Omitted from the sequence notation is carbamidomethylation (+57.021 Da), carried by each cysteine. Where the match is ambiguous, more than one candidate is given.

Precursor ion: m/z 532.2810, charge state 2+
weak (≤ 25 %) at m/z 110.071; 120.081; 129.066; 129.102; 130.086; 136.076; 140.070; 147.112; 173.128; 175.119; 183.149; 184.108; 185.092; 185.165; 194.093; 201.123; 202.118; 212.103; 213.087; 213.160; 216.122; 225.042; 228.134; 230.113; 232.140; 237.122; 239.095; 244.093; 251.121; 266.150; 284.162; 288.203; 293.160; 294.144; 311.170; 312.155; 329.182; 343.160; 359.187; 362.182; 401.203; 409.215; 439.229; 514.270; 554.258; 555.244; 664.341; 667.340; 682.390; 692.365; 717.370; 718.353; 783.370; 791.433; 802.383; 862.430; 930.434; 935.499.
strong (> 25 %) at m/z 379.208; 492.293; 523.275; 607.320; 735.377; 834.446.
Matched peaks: 175.12 (y1), 232.14 (y2), 379.21 (y3), 492.29 (y4), 607.32 (y5), 735.38 (y6), 834.45 (y7), 935.50 (y8), 230.11 (b2), 329.18 (b3), 362.18 (y3-17), 717.37 (y6-18), 718.35 (y6-17), 359.19 (y6-18^2), 409.22 (y7-17^2), 212.10 (b2-18), 213.09 (b2-17), 311.17 (b3-18), 312.16 (b3-17), 439.23 (b4-18), 554.26 (b5-18), 555.24 (b5-17), 667.34 (b6-18), 202.12 (a2), 523.28 (precursor-18^2), 173.13 (int TV-28), 201.12 (int TV), 228.13 (int VQ), 244.09 (int QD), 343.16 (int VQD), 120.08 (Imm-F)
Best match: QTVQDLFGR (99%)
Modifications: none | Elemental formula: C46H74N14O15 | Mass error: +1.5 ppm | Intensity explained: 76% | Bond coverage: 8 of 8 | Measured neutral mass: 1062.547 Da

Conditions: Sample species: Homo sapiens. For these spectra the fragmentation method was HCD.